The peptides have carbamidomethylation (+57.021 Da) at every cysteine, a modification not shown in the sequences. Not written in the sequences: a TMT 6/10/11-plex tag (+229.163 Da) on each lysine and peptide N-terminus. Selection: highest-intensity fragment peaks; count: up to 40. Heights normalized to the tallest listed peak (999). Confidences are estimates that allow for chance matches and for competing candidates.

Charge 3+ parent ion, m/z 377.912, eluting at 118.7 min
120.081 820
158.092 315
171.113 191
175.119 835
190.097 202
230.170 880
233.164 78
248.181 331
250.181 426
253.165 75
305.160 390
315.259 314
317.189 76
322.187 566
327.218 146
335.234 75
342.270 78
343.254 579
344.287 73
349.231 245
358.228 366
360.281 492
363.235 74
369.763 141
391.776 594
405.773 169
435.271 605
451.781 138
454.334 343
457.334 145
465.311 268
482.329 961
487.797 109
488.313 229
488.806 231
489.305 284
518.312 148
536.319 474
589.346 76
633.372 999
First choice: LRPTLFR
Posterior probability: 0.99
Chemical formula: C50[13C]4H91N14[15N]O11; Theoretical neutral mass: 1130.7127 Da; Intensity explained: 65%; Bond coverage: 6 of 6; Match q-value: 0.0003; Protein match: ADP-ribosylation factor-binding protein GGA2 (GGA2, Q9UJY4); Position in protein: 275-281; Species: Homo sapiens; Precursor neutral mass: 1130.714 Da
Interpreted peaks: 120.08 is F immonium | 158.09 is y1-NH3 | 175.12 is y1 | 230.17 is tag ion | 250.18 is b2(2+) | 305.16 is y2-NH3 | 315.26 is a1 | 317.19 is y5(2+) | 322.19 is y2 | 343.25 is b1 | 349.23 is b4(2+) | 405.77 is b5(2+) | 435.27 is y3 | 482.33 is b2-NH3 | 518.31 is y4-H2O | 536.32 is y4 | 633.37 is y5

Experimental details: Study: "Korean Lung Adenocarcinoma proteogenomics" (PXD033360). The sample under study is from Homo sapiens. Experimental condition: material: lung tissue; clinical group: never-smoker lung adenocarcinoma without EGFR or ALK alteration; extract: tryptic peptides, high-pH reversed-phase fraction, global proteome; fraction: 22. Protease for the digest: trypsin. For these measurements the instrument was Q Exactive and fragmentation was done by HCD.